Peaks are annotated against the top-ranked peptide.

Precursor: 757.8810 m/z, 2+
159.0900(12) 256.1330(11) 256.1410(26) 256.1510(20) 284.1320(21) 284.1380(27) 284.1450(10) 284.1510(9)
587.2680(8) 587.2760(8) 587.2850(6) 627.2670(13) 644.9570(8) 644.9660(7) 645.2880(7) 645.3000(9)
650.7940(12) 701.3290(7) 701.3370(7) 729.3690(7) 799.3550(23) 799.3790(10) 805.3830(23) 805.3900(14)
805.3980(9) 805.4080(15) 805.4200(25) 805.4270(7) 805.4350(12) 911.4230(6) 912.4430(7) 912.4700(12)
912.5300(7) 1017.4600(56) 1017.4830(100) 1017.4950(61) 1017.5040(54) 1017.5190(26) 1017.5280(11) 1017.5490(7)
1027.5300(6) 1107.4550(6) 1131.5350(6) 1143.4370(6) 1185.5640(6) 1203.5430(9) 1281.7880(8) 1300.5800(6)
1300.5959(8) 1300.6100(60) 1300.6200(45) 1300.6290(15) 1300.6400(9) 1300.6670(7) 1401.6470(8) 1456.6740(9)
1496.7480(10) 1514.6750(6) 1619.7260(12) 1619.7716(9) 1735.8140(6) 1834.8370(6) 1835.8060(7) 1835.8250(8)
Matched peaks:
mz,ion
805.4080,y7
1017.4830,y9 +PD
1203.5430,y10 +W
1300.6200,y11 +P
1401.6470,y12 +T
701.3370,y12^2
1185.5640,y10-18
159.0900,Imm-W
Possible identities:
  ITPWPDSRDLDLS [good]
Chemical formula: C67H103N17O23 | Calculated monoisotopic mass: 1513.7413 Da | Bonds covered: 5 of 12 | Stretches of unproven order: P5-D6, S7-S13

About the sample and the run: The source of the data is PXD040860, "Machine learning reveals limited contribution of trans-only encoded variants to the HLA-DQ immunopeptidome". Material from Homo sapiens was analysed. Experimental condition: run type: fraction series; strain: IHW09084; material: HLA-homozygous B lymphoblastoid cells; medium: RPMI with 15% fetal bovine serum and sodium pyruvate; extract: HLA-DQ-bound peptides (SPVL3 antibody affinity eluate); fraction: RP-HPLC fraction 22. The workflow contained no protease digestion step. The measurements were made on TripleTOF 5600.